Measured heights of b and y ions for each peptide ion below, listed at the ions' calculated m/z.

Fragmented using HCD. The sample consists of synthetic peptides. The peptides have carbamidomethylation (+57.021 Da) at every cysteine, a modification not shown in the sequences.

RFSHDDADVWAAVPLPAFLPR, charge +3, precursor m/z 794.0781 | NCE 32
[175.119,1.7] (y1)
[272.172,2.6] (y2)
[304.177,0.3] (b2)
[350.711,9.9] (y6 2+)
[379.664,0.9] (b6 2+)
[385.256,1.1] (y3)
[391.209,0.4] (b3)
[407.253,0.8] (y7 2+)
[415.183,1.7] (b7 2+)
[455.779,2.1] (y8 2+)
[472.696,25.9] (b8 2+)
[505.313,0.7] (y9 2+)
[522.231,25.8] (b9 2+)
[528.268,0.9] (b4)
[532.324,2.2] (y4)
[603.361,1.5] (y5)
[615.270,30.4] (b10 2+)
[643.295,2.2] (b5)
[650.789,68.7] (b11 2+)
[686.307,25.0] (b12 2+)
[700.414,17.9] (y6)
[735.842,2.1] (b13 2+)
[758.322,2.2] (b6)
[813.498,1.9] (y7)
[829.359,0.7] (b7)
[910.551,100.0] (y8)
[944.386,8.7] (b8)
[1009.619,6.0] (y9)
[1043.454,19.9] (b9)
[1080.656,8.6] (y10)
[1151.693,3.3] (y11)
[1229.533,1.4] (b10)
[1300.571,1.3] (b11)
[1337.773,1.0] (y12)
[1371.608,3.7] (b12)
[1470.676,4.4] (b13)

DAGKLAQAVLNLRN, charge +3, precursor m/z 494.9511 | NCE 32
[133.061,2.4] (y1)
[187.071,12.7] (b2)
[244.093,0.9] (b3)
[278.658,0.4] (b6 2+)
[289.162,4.7] (y2)
[315.190,3.7] (y5 2+)
[342.687,11.6] (b7 2+)
[364.724,1.2] (y6 2+)
[372.188,3.0] (b4)
[378.206,9.5] (b8 2+)
[402.246,16.7] (y3)
[427.740,0.4] (b9 2+)
[464.272,0.4] (y8 2+)
[485.272,3.9] (b5)
[516.289,59.8] (y4)
[556.309,10.6] (b6)
[620.380,0.5] (y11 2+)
[629.373,100.0] (y5)
[648.891,8.5] (y12 2+)
[675.896,0.7] (b13 2+)
[684.367,16.3] (b7)
[728.441,16.7] (y6)
[755.405,37.9] (b8)
[799.478,14.1] (y7)
[854.473,8.4] (b9)
[927.537,2.1] (y8)
[967.557,0.4] (b10)
[998.574,2.1] (y9)
[1111.658,0.9] (y10)

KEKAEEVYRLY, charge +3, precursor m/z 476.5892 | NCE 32
[182.081,9.2] (y1)
[258.145,4.4] (b2)
[293.663,1.1] (b5 2+)
[295.165,3.3] (y2)
[307.668,2.0] (y4 2+)
[357.203,1.7] (y5 2+)
[358.185,2.4] (b6 2+)
[386.240,0.8] (b3)
[407.719,1.0] (b7 2+)
[451.266,19.0] (y3)
[457.277,1.6] (b4)
[567.301,4.3] (b9 2+)
[585.811,4.8] (y9 2+)
[586.320,5.6] (b5)
[614.330,100.0] (y4)
[623.843,0.9] (b10 2+)
[650.333,7.8] (y10 2+)
[713.398,40.7] (y5)
[715.362,9.6] (b6)
[814.430,1.2] (b7)
[842.441,18.2] (y6)
[971.483,6.4] (y7)
[1042.520,11.2] (y8)

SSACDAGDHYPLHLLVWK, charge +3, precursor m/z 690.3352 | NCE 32
[147.113,33.3] (y1)
[175.071,62.6] (b2)
[246.108,8.5] (b3)
[333.192,100.0] (y2)
[398.247,20.8] (y6 2+)
[406.139,6.8] (b4)
[432.261,29.9] (y3)
[451.159,3.7] (b9 2+)
[503.316,13.6] (y8 2+)
[521.166,5.6] (b5)
[532.691,1.7] (b10 2+)
[545.345,26.0] (y4)
[584.847,7.6] (y9 2+)
[653.377,21.1] (y10 2+)
[658.429,19.7] (y5)
[706.288,16.3] (b13 2+)
[710.890,3.4] (y11 2+)
[739.401,26.5] (y12 2+)
[762.830,12.3] (b14 2+)
[774.920,44.8] (y13 2+)
[795.488,20.6] (y6)
[832.433,63.4] (y14 2+)
[868.907,2.9] (b16 2+)
[901.310,9.0] (b9)
[908.572,4.1] (y7)
[912.448,63.3] (y15 2+)
[947.967,56.5] (y16 2+)
[991.483,8.5] (y17 2+)
[1005.624,69.2] (y8)
[1064.374,2.9] (b10)
[1168.688,14.8] (y9)
[1274.511,3.7] (b12)
[1305.747,4.6] (y10)

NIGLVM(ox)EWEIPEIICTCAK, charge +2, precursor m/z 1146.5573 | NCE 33
[147.113,0.9] (y1)
[218.150,0.7] (y2)
[228.134,20.4] (b2)
[285.156,24.2] (b3)
[378.181,6.2] (y3)
[398.240,15.0] (b4)
[479.228,8.0] (y4)
[497.308,3.9] (b5)
[546.265,3.1] (y9 2+)
[639.259,24.9] (y5)
[644.344,3.4] (b6)
[752.343,16.4] (y6)
[773.386,4.0] (b7)
[865.427,6.3] (y7)
[959.466,3.3] (b8)
[994.470,2.4] (y8)
[1088.508,5.1] (b9)
[1091.522,100.0] (y9)
[1201.592,3.8] (b10)
[1204.606,18.1] (y10)
[1333.649,13.3] (y11)
[1519.728,9.0] (y12)
[1648.771,3.8] (y13)
[1795.806,0.9] (y14)

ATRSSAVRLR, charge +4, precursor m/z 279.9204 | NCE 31
[173.092,2.4] (b2)
[175.119,35.2] (y1)
[272.190,5.2] (y4 2+)
[288.203,18.0] (y2)
[307.708,9.9] (y5 2+)
[315.530,23.3] (y8 3+)
[329.193,4.1] (b3)
[349.212,100.0] (y9 3+)
[351.224,14.2] (y6 2+)
[394.741,54.7] (y7 2+)
[503.257,27.2] (b5)

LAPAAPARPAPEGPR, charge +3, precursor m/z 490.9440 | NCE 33
[175.119,9.0] (y1)
[185.128,14.0] (b2)
[272.172,4.1] (y2)
[278.148,1.1] (y5 2+)
[282.181,1.1] (b3)
[329.193,12.6] (y3)
[353.218,1.4] (b4)
[362.193,0.8] (y7 2+)
[440.243,1.3] (y8 2+)
[458.236,0.9] (y4)
[475.762,2.0] (y9 2+)
[524.288,70.5] (y10 2+)
[555.289,6.8] (y5)
[559.807,80.2] (y11 2+)
[595.325,99.1] (y12 2+)
[626.326,1.2] (y6)
[643.852,100.0] (y13 2+)
[679.370,6.7] (y14 2+)
[723.378,5.1] (y7)

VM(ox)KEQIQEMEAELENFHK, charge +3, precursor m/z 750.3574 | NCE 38
[147.113,55.5] (y1)
[247.111,39.7] (b2)
[284.172,100.0] (y2)
[373.199,6.7] (b6 2+)
[375.206,8.1] (b3)
[431.240,42.0] (y3)
[504.249,30.9] (b4)
[545.283,46.5] (y4)
[632.307,33.5] (b5)
[674.326,58.7] (y5)
[745.391,30.4] (b6)
[787.410,64.8] (y6)
[916.452,43.8] (y7)
[987.489,61.7] (y8)
[1116.532,31.4] (y9)
[1247.573,12.3] (y10)

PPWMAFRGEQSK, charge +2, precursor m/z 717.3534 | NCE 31
[147.113,5.7] (y1)
[195.113,4.5] (b2)
[234.145,6.2] (y2)
[362.203,3.2] (y3)
[381.192,6.0] (b3)
[512.233,4.4] (b4)
[527.261,1.6] (y9 2+)
[536.755,1.9] (b9 2+)
[548.267,2.9] (y5)
[583.270,2.5] (b5)
[600.785,4.8] (b10 2+)
[620.301,21.4] (y10 2+)
[644.301,6.5] (b11 2+)
[668.827,100.0] (y11 2+)
[704.369,2.9] (y6)
[730.338,1.1] (b6)
[851.437,6.4] (y7)
[886.439,1.2] (b7)
[922.474,14.5] (y8)
[1053.515,20.3] (y9)
[1072.503,2.9] (b9)
[1200.562,1.8] (b10)
[1239.594,16.6] (y10)
[1287.594,1.6] (b11)
[1336.647,13.4] (y11)

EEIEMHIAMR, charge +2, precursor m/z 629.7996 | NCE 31
[175.119,22.3] (y1)
[259.092,74.9] (b2)
[306.159,13.1] (y2)
[314.173,19.3] (y5 2+)
[372.177,14.3] (b3)
[377.197,55.6] (y3)
[379.694,21.4] (y6 2+)
[444.215,16.4] (y7 2+)
[490.281,51.8] (y4)
[500.757,49.0] (y8 2+)
[501.219,7.6] (b4)
[565.278,12.6] (y9 2+)
[627.340,92.2] (y5)
[632.260,2.0] (b5)
[758.380,79.4] (y6)
[769.319,11.5] (b6)
[882.403,4.0] (b7)
[887.423,100.0] (y7)
[953.440,3.3] (b8)
[1000.507,44.4] (y8)
[1084.480,1.5] (b9)

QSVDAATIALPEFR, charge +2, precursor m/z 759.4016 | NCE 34
[175.119,25.0] (y1)
[216.098,30.8] (b2)
[315.166,13.6] (b3)
[322.187,56.4] (y2)
[430.193,9.0] (b4)
[451.230,6.4] (y3)
[501.230,5.0] (b5)
[548.283,100.0] (y4)
[572.267,2.8] (b6)
[661.367,40.2] (y5)
[673.315,1.4] (b7)
[732.404,99.0] (y6)
[845.488,53.0] (y7)
[857.436,1.1] (b9)
[946.536,88.6] (y8)
[1017.573,65.0] (y9)
[1088.610,40.5] (y10)
[1203.637,52.5] (y11)
[1302.705,21.1] (y12)
[1389.737,8.3] (y13)

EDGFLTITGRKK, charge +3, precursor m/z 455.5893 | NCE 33
[147.113,9.6] (y1)
[244.669,1.6] (y4 2+)
[245.077,4.6] (b2)
[275.208,2.5] (y2)
[295.193,17.2] (y5 2+)
[302.098,1.9] (b3)
[351.735,34.6] (y6 2+)
[402.259,89.1] (y7 2+)
[431.309,1.1] (y3)
[449.167,0.9] (b4)
[458.801,88.2] (y8 2+)
[488.330,24.8] (y4)
[532.335,9.2] (y9 2+)
[560.846,21.6] (y10 2+)
[562.251,0.5] (b5)
[589.378,100.0] (y5)
[618.359,7.3] (y11 2+)
[702.462,36.3] (y6)
[803.510,29.0] (y7)
[916.594,5.1] (y8)